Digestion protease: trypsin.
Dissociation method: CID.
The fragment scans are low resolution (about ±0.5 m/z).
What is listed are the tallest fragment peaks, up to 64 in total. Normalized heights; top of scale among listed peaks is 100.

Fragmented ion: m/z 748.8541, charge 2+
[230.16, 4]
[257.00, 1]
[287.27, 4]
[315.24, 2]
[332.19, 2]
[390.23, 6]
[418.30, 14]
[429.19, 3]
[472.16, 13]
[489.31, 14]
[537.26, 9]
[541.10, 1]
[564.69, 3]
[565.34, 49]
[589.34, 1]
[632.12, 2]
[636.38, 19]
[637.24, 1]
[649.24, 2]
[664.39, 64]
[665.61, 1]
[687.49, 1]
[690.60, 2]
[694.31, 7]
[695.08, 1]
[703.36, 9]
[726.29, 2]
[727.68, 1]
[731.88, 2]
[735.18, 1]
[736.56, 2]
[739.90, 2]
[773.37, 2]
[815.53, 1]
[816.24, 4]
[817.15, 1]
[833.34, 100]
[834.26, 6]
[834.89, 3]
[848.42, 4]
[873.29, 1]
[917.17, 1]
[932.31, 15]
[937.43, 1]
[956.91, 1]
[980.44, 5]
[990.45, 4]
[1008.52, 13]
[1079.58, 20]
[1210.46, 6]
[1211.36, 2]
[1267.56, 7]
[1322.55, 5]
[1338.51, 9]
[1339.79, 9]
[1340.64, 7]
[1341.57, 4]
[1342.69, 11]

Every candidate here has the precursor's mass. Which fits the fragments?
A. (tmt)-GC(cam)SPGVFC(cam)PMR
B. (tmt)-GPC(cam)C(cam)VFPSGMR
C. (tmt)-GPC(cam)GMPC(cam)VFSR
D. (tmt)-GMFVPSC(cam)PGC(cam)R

D, peptide (tmt)-GMFVPSC(cam)PGC(cam)R. Count of matched b and y ions: 3 for A, 4 for B, 4 for C and 14 for D.

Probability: 0.99
Fragment matches: 489.31 -> y4; 833.34 -> y7; 932.31 -> y8; 1079.58 -> y9; 1210.46 -> y10; 287.27 -> b1; 418.30 -> b2; 565.34 -> b3; 664.39 -> b4; 848.42 -> b6; 1008.52 -> b7; 1322.55 -> b10; 472.16 -> y4-NH3; 816.24 -> y7-NH3; 990.45 -> b7-H2O; 390.23 -> a2; 537.26 -> a3; 636.38 -> a4; 980.44 -> a7; 817.15 -> y7-NH3 isotope; 834.26 -> y7 isotope; 1211.36 -> y10 isotope